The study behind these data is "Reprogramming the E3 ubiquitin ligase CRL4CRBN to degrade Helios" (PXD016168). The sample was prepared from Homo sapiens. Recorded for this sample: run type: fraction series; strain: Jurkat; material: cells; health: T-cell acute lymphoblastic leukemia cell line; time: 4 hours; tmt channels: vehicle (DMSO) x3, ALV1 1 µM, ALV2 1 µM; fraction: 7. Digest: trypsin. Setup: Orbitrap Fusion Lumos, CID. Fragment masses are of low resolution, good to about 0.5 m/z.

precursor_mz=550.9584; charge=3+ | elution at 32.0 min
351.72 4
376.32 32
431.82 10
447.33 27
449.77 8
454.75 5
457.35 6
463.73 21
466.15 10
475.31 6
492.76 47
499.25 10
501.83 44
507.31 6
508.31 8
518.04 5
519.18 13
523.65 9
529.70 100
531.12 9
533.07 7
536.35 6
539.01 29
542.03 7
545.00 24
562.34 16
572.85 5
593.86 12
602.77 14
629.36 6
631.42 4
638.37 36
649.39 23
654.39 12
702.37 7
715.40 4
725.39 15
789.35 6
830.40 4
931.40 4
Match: (tmt)-QDIEDTASDAK(tmt)
Conf.: 99%
Close rivals: nothing close
Chemical formula: C63[13C]8H117N15[15N]2O27; Error: +1.2 ppm; Matched intensity: 49%; Backbone bonds with an ion: 7 of 10; Protein match: DNA-binding protein RFX5 (RFX5, P48382); Position in protein: 453-463; Taxon: Homo sapiens; Observed mass: 1649.853 Da; Order not fixed by the main ion series: Q1-E4
Assigned peaks: 351.72 [y5-H2O++]; 376.32 [y1]; 447.33 [y2]; 457.35 [b6-H2O++]; 466.15 [b6++]; 492.76 [b7-H2O++]; 501.83 [b7++]; 536.35 [b8-H2O++]; 562.34 [y3]; 593.86 [b9-H2O++]; 602.77 [b9++]; 629.36 [b10-H2O++]; 631.42 [y4-H2O]; 638.37 [b10++]; 649.39 [y4]; 702.37 [y5-H2O]; 715.40 [b4]; 830.40 [b5]; 931.40 [b6]